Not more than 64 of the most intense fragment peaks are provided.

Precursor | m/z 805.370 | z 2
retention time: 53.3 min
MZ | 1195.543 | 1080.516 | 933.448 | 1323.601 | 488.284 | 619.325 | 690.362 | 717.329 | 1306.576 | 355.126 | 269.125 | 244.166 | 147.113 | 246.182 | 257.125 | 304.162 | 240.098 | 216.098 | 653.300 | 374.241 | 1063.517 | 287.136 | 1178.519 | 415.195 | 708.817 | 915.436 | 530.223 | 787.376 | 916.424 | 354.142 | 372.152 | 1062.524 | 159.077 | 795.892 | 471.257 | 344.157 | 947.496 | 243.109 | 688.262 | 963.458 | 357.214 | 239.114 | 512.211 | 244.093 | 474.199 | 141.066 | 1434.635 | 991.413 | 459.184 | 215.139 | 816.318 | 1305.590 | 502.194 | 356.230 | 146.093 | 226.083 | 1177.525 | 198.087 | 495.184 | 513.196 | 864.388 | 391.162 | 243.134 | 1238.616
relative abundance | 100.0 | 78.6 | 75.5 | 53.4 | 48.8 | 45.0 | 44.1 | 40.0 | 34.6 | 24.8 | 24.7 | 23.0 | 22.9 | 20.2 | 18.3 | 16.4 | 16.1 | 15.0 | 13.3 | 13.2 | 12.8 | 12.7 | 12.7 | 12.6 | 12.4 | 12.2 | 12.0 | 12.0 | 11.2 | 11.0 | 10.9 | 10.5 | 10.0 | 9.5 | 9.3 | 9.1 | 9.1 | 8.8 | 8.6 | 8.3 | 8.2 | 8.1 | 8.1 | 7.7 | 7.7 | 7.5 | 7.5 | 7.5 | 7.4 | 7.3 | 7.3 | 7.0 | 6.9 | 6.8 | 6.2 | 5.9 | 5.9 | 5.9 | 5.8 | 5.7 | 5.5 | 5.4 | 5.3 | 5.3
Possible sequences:
1. ASQQDFENAMNQVK (0.99)
Calculated mass: 1608.7202 Da | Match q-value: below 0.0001 | Precursor neutral mass: 1608.725 Da | Residues whose order the peaks leave open: A1-S2, E7-N8
What each peak is: 147.113 -> y_1 | 246.182 -> y_2 | 374.241 -> y_3 | 488.284 -> y_4 | 619.325 -> y_5 | 690.362 -> y_6 | 933.448 -> y_8 | 1080.516 -> y_9 | 1195.543 -> y_10 | 1323.601 -> y_11 | 159.077 -> b_2 | 287.136 -> b_3 | 415.195 -> b_4 | 530.223 -> b_5 | 991.413 -> b_9 | 356.230 -> y_3-18 | 357.214 -> y_3-17 | 471.257 -> y_4-17 | 787.376 -> y_7-17 | 915.436 -> y_8-18 | 916.424 -> y_8-17 | 1177.525 -> y_10-18 | 1178.519 -> y_10-17 | 1305.590 -> y_11-18 | 1306.576 -> y_11-17 | 653.300 -> y_11-18^2+ | 1434.635 -> y_12-17 | 717.329 -> y_12-18^2+ | 141.066 -> b_2-18 | 269.125 -> b_3-18 | 512.211 -> b_5-18 | 513.196 -> b_5-17 | 198.087 -> int. SQ-18 | 216.098 -> int. SQ | 243.109 -> int. NQ | 244.093 -> int. QD | 257.125 -> int. QQ | 344.157 -> int. SQQ | 372.152 -> int. QQD | 391.162 -> int. QDF | 459.184 -> int. SQQD

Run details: Origin (species): Cricetulus griseus. Sample details: strain: CHO-K1GS (non-antibody producing); material: cell pellet; medium: CD FortiCHO with 4 mM L-glutamine; treatment: cycloheximide before harvest; dose: 100 µg/ml for 5 min; time: 96 h (exponential phase). Enzymatic digestion was performed using trypsin. Spectra were recorded on Orbitrap Eclipse using HCD fragmentation.